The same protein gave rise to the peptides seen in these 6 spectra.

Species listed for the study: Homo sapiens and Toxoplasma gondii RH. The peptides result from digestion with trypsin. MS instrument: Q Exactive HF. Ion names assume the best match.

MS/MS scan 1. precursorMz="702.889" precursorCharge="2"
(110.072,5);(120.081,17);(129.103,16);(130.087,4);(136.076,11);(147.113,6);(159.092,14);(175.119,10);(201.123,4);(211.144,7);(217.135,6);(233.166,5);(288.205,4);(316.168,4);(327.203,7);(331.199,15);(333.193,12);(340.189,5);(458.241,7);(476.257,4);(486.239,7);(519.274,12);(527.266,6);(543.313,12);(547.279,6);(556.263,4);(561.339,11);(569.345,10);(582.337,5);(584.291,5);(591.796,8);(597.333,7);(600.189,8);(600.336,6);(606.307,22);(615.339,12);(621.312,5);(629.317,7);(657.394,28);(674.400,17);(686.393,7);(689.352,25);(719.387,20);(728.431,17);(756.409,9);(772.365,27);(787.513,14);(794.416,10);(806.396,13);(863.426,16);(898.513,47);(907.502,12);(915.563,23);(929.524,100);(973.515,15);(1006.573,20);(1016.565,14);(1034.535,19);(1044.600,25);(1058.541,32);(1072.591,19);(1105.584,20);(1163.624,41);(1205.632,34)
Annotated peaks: {"929.524": "y7", "1205.632": "y9", "606.307": "y4", "719.387": "y5", "1072.591": "b9", "120.081": "imm(F)", "129.103": "y1-H2O", "159.092": "imm(W)", "333.193": "y2", "519.274": "y3", "458.241": "b4-H2O", "686.393": "b6", "147.113": "y1", "621.312": "b10-NH3++", "340.189": "internal EPL", "476.257": "b4", "316.168": "y2-NH3", "130.087": "y1-NH3"}
Likeliest peptide: KAFEPLLSWWK (0.99)

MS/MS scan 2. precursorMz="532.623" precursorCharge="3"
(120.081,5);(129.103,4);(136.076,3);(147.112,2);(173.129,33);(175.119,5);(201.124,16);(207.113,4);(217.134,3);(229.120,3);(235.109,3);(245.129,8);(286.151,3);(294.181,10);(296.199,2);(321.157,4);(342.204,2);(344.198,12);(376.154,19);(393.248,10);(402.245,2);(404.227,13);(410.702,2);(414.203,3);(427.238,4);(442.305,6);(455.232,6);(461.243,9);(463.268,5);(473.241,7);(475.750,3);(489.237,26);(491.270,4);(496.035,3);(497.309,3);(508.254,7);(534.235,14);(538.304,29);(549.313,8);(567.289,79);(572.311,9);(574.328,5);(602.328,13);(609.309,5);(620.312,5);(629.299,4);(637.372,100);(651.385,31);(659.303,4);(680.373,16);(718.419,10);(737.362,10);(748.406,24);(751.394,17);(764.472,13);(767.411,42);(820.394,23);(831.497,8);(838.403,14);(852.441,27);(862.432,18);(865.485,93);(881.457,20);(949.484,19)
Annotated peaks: {"567.289": "y4", "767.411": "y6", "489.237": "b4", "881.457": "y7", "376.154": "b3", "680.373": "y5", "602.328": "b5", "404.227": "y3", "461.243": "a4", "175.119": "y1", "574.328": "a5", "136.076": "imm(Y)", "286.151": "y2-NH3", "342.204": "internal DII"}
Likeliest peptide: LM(ox)DIIINSLYTQR (0.99)

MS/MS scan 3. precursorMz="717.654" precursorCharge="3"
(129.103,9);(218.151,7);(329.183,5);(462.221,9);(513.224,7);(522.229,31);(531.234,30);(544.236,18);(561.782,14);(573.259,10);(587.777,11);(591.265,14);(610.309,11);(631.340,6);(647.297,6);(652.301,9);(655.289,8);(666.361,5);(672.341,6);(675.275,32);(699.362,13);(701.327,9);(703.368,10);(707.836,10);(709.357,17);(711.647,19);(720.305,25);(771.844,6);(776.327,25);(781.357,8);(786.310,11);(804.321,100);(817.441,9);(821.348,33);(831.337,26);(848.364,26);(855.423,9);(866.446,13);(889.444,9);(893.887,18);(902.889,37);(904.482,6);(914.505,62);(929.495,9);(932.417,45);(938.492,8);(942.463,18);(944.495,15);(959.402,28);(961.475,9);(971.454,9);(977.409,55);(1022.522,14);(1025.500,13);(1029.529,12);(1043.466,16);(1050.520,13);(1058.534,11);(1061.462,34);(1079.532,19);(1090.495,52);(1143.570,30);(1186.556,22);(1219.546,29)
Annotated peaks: {"804.321": "b6", "977.409": "y8", "1090.495": "y9", "932.417": "b7", "902.889": "b14++", "1061.462": "b8", "675.275": "b5", "522.229": "b8-H2O++", "531.234": "b8++", "1219.546": "y10", "959.402": "y8-H2O", "831.337": "y7-NH3", "848.364": "y7", "776.327": "a6", "720.305": "y6", "711.647": "precursor-H2O+++", "544.236": "b4", "893.887": "b14-H2O++", "591.265": "y5", "786.310": "b6-H2O", "587.777": "b9++", "573.259": "y5-H2O", "652.301": "b10++", "129.103": "y1-H2O", "462.221": "y4", "218.151": "y2", "771.844": "b12-H2O++", "329.183": "y3-H2O"}
Likeliest peptide: EREEMEKELEQEEDEAK (0.99)

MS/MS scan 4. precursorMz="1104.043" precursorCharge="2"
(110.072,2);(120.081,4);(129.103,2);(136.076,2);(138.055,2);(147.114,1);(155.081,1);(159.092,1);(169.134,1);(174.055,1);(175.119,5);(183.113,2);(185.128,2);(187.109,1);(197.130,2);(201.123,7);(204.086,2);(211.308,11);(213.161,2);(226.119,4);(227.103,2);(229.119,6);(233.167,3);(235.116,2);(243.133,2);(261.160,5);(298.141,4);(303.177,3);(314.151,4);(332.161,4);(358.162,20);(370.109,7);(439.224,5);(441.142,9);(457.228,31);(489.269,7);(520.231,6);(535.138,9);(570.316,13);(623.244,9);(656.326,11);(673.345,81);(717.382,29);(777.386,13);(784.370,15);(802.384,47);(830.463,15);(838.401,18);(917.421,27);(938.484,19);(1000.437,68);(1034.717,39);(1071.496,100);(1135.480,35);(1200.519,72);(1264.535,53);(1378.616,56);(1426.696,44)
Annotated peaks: {"1071.496": "y9-CH4SO", "673.345": "y5", "1264.535": "y10", "802.384": "y6", "1426.696": "y12-CH4SO", "1135.480": "y9", "457.228": "b4", "717.382": "b6", "917.421": "y7", "358.162": "b3", "830.463": "b7", "784.370": "y6-H2O", "570.316": "b5", "656.326": "y5-NH3", "201.123": "a2", "489.269": "internal EVLF", "229.119": "b2", "261.160": "internal LF", "439.224": "b4-H2O", "175.119": "y1", "120.081": "imm(F)", "303.177": "y2", "233.167": "internal LF-CO", "243.133": "internal IE", "227.103": "internal EP", "213.161": "internal VL"}
Likeliest peptide: DIEVLFLLEAM(ox)DEPC(cam)IQR (0.99)

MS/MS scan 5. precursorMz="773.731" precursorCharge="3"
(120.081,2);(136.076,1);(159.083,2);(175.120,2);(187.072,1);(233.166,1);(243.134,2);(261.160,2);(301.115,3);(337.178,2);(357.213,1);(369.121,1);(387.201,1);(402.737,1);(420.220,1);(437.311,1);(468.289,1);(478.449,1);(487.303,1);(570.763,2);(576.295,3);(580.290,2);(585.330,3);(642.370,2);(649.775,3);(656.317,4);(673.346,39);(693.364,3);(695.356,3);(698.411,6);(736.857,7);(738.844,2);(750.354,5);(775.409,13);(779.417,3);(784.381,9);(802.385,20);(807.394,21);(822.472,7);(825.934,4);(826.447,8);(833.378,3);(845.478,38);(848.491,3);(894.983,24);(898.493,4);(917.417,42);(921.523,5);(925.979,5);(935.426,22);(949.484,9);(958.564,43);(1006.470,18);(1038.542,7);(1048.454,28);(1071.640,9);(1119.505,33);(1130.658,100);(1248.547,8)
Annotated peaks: {"958.564": "b8", "917.417": "y7", "673.346": "y5", "845.478": "b7", "1119.505": "y9", "1048.454": "y8", "802.385": "y6", "1071.640": "b9", "784.381": "y6-H2O", "1248.547": "y10", "1038.542": "y17++", "698.411": "b6", "656.317": "y5-NH3", "693.364": "b12-NH3++", "585.330": "b5", "576.295": "y4", "120.081": "imm(F)", "175.120": "y1", "261.160": "internal LF", "337.178": "y5++", "243.134": "internal IE", "233.166": "internal LF-CO", "357.213": "b3"}
Likeliest peptide: KDIEVLFLLEAMDEPC(cam)IQR (0.99)

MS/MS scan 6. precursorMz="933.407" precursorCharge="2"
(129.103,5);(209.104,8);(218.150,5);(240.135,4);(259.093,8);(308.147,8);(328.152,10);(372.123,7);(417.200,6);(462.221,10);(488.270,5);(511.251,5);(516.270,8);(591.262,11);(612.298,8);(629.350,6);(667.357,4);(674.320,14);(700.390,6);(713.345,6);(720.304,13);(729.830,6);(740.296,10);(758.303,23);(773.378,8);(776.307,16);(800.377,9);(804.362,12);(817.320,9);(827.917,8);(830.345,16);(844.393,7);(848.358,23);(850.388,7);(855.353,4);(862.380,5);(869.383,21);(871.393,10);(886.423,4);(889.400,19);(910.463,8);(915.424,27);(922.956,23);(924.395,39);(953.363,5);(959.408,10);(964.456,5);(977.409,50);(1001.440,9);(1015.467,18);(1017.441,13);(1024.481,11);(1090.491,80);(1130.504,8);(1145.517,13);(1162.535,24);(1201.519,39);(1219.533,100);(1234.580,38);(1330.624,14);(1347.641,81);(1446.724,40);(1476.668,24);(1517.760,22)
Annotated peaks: {"1219.533": "y10", "1347.641": "y11", "1090.491": "y9", "977.409": "y8", "924.395": "precursor-H2O++", "1201.519": "y10-H2O", "1476.668": "y12", "848.358": "y7", "758.303": "b6-H2O", "889.400": "b7", "776.307": "b6", "830.345": "y7-H2O", "674.320": "y11++", "720.304": "y6", "804.362": "y13++", "591.262": "y5", "871.393": "b7-H2O", "462.221": "y4", "959.408": "y8-H2O", "259.093": "b2", "372.123": "b3-H2O", "729.830": "y12-H2O++", "129.103": "y1-H2O", "218.150": "y2"}
Likeliest peptide: EEMEKELEQEEDEAK (0.99)

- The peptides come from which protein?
  Heat shock protein 90, putative (BN1205_104350, B9QJS4, Toxoplasma gondii).

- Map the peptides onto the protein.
  LMDIIINSLYTQR (97-109), EREEMEKELEQEEDEAK (498-514), EEMEKELEQEEDEAK (500-514), KDIEVLFLLEAMDEPCIQR (609-627), DIEVLFLLEAMDEPCIQR (610-627), KAFEPLLSWWK (661-671).

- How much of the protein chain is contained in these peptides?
  60 of its 847 residues (7%).